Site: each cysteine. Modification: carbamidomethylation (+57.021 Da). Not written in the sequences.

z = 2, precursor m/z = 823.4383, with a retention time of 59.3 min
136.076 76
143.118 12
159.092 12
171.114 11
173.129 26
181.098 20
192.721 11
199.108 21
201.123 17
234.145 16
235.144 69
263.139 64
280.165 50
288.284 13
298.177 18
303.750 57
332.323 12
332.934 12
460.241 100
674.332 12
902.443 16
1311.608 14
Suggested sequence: YVAPTVLIDVDPESK, 90%
Mods: none
Chemical formula: C75H120N16O25
Calculated mass: 1644.8611 Da
Precursor error: +0.6 ppm
Matched intensity: 80%
Backbone bonds with an ion: 5 of 14
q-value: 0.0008
Source protein: Aldehyde dehydrogenase (ALDH3A2, A0A3Q2HBG5)
Taxon: Equus caballus
Observed mass: 1644.862 Da
Residues the ladder does not order: Y1-V2, A3-L7, I8-D9, V10-D11, P12-E13, S14-K15
Fragment ions:
136.076 Y immonium
143.118 internal VA-CO
171.114 internal VA
173.129 internal TV-CO
181.098 internal PT-H2O
199.108 internal PT
201.123 internal TV
234.145 y2
235.144 a2
263.139 b2
280.165 internal PTV-H2O
298.177 internal PTV
460.241 y4
674.332 y6
902.443 y8

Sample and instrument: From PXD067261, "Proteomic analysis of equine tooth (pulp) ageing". Species of origin: Equus caballus. Recorded for this sample: material: dental pulp of cheek tooth; extract: guanidine hydrochloride extract. The sample was digested using trypsin. Data acquired on Q Exactive HF.